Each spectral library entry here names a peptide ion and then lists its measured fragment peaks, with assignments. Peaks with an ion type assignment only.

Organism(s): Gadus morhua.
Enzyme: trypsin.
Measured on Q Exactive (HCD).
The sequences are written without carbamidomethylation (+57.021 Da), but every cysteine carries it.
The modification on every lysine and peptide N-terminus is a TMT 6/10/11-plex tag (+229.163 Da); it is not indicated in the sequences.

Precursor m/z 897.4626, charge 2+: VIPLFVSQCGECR
120.08: 493 [F immonium]
175.12: 624 [y1+]
183.15: 626 [int. IP-CO]
211.14: 882 [int. IP]
230.17: 6044 [whole tag]
301.24: 4057 [a1+]
318.12: 550 [y2-NH3+]
329.24: 9999 [b1+]
335.15: 1614 [y2+]
347.10: 267 [int. CGE]
358.21: 811 [int. PLF]
414.33: 1412 [a2+]
442.32: 5683 [b2+]
457.28: 308 [int. PLFV]
521.21: 405 [y4+]
624.46: 229 [a4+]
652.46: 778 [b4+]
664.22: 372 [y5-NH3+]
681.24: 327 [y5+]
771.53: 204 [a5+]
799.53: 1003 [b5+]
879.31: 219 [y7-NH3+]
995.40: 824 [y8+]
1142.47: 976 [y9+]
1255.55: 525 [y10+]
1334.59: 246 [y11-H2O+]
1335.59: 485 [y11-NH3+]
1352.61: 8031 [y11+]
1465.69: 1930 [y12+]
Match confidence: 99%

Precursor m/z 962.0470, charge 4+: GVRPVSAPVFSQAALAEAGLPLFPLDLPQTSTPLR
120.08: 1144 [F immonium]
175.12: 472 [y1+]
183.15: 2524 [int. LP-CO]
185.13: 531 [int. AL]
201.09: 729 [int. AE]
211.14: 2768 [int. LP]
216.10: 441 [int. SQ]
226.12: 381 [int. PQ]
230.17: 691 [whole tag]
326.17: 1457 [int. PLD]
358.21: 729 [int. PLF]
385.26: 507 [y3+]
473.24: 346 [int. FPLD]
486.30: 341 [y4+]
546.84: 2256 [b9++]
573.34: 333 [y5+]
620.37: 2325 [b10++]
654.88: 718 [b11-H2O++]
663.89: 1080 [b11++]
674.38: 424 [y6+]
718.91: 835 [b12-H2O++]
727.92: 3286 [b12++]
763.44: 5029 [b13++]
790.45: 355 [b14-NH3++]
798.96: 9999 [b14++]
855.50: 2871 [b15++]
891.02: 1964 [b16++]
896.55: 372 [b7+]
899.49: 3772 [y8+]
955.54: 1647 [b17++]
991.06: 1169 [b18++]
1012.58: 3535 [y9+]
1019.57: 2293 [b19++]
1076.11: 489 [b20++]
1092.67: 363 [b9+]
1127.61: 1035 [y10+]
1239.74: 391 [b10+]
1240.68: 530 [y11+]
1337.74: 5869 [y12+]
1484.81: 857 [y13+]
1597.90: 480 [y14+]
1694.95: 3645 [y15+]
Match confidence: 99%